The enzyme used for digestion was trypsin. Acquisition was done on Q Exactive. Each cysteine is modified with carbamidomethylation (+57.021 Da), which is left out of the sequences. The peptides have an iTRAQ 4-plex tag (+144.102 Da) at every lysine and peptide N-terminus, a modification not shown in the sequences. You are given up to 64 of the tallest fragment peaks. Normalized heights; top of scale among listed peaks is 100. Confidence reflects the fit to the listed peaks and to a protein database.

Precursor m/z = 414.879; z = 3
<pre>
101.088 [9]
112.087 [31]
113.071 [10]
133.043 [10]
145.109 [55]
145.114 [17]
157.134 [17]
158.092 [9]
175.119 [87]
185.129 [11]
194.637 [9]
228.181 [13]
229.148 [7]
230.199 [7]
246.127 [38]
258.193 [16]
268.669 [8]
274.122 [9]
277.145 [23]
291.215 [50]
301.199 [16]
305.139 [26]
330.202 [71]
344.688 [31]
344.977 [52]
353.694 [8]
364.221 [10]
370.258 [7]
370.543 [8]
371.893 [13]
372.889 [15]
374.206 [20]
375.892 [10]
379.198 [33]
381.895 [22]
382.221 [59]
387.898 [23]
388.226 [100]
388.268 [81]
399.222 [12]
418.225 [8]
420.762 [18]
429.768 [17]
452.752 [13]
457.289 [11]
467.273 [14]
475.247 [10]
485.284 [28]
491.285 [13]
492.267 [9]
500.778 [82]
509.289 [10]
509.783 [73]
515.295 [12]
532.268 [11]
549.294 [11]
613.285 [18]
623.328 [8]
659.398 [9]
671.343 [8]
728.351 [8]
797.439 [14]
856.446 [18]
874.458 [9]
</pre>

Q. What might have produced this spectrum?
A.
1. CLGGRS(ph)PK (99%)

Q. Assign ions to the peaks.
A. y1 (291.215) | y2 (388.268) | y2++ (194.637) | b1 (305.139) | b2 (418.225) | b3 (475.247) | b4 (532.268) | b5++ (344.688) | y2-H2O (370.258) | y3-H3PO4 (457.289) | y3-H3PO4++ (229.148) | y6-H3PO4++ (364.221) | y7-H3PO4++ (420.762) | b5-NH3 (671.343) | b6-H3PO4++ (379.198) | a1 (277.145) | parent-H3PO4+++ (382.221) | immonium R-NH3 (112.087) | immonium C(cam) (133.043) | cleaved tag (145.109)